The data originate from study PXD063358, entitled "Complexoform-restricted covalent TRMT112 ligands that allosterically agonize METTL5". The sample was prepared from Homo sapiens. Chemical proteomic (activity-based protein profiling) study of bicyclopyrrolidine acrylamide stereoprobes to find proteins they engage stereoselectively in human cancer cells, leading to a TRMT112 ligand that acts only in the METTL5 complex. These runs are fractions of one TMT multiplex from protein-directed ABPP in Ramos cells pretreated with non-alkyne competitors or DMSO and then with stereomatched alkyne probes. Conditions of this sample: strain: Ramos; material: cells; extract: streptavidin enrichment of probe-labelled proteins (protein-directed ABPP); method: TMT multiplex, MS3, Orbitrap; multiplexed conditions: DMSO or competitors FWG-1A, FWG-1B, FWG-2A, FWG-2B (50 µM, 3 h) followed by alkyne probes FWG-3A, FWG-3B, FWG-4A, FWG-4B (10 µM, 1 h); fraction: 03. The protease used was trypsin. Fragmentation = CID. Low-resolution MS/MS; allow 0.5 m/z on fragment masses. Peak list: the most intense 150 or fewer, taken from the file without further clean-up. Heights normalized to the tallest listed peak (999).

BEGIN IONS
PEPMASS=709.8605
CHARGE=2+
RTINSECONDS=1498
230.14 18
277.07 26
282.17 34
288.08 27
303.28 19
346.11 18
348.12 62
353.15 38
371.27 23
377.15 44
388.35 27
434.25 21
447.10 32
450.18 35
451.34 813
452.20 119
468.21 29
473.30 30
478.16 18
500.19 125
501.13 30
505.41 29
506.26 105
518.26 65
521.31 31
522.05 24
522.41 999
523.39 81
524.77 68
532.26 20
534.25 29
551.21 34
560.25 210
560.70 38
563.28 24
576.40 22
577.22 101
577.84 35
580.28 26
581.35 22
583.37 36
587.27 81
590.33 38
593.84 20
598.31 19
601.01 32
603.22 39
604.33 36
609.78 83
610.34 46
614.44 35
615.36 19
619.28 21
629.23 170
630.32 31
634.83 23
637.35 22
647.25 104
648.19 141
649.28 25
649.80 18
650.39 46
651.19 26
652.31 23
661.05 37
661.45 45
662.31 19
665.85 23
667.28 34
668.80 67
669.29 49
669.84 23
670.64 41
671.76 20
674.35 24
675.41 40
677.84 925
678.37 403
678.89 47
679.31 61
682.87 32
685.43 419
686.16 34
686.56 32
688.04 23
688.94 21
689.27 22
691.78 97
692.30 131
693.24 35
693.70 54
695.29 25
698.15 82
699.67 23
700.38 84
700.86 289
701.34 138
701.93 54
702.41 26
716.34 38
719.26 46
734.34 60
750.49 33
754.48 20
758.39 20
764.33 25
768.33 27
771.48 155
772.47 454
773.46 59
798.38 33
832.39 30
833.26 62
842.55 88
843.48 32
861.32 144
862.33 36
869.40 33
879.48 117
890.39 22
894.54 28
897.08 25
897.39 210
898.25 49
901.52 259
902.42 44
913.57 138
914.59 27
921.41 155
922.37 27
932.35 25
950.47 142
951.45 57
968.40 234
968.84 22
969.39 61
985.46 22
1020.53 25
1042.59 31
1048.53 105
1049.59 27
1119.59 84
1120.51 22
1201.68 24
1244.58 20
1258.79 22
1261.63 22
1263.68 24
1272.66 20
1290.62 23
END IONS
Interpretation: EAVAM(ox)ESYAK(tmtpro) - 99%
Modified residues: oxidation on M5 and a TMTpro tag on K10; Molecular formula: C55[13C]7H100N12[15N]2O21S; Calculated monoisotopic mass: 1417.7084 Da; Mass error: -1.4 ppm; Share of listed intensity explained: 47%; Bond coverage: 8 of 9; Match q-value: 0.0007; Protein's organism: Homo sapiens; Order taken from the database: E1-A2
Marked peaks:
- 282.17: b3-H2O
- 353.15: b4-H2O
- 371.27: b4
- 451.34: y1
- 452.20: y1 M+1
- 500.19: b5-H2O
- 501.13: b5-H2O M+1
- 518.26: b5
- 522.41: y2
- 523.39: y2 M+1
- 560.25: y7 2+
- 609.78: y8 2+
- 629.23: b6-H2O
- 630.32: b6-H2O M+1
- 647.25: b6
- 685.43: y3
- 700.86: prec-H2O 2+
- 716.34: b7-H2O
- 734.34: b7
- 754.48: y4-H2O
- 772.47: y4
- 773.46: y4 M+1
- 897.39: b8
- 898.25: b8 M+1
- 901.52: y5
- 902.42: y5 M+1
- 950.47: b9-H2O
- 951.45: b9-H2O M+1
- 968.40: b9
- 1048.53: y6
- 1049.59: y6 M+1
- 1119.59: y7
- 1120.51: y7 M+1
- 1272.66: y9-NH3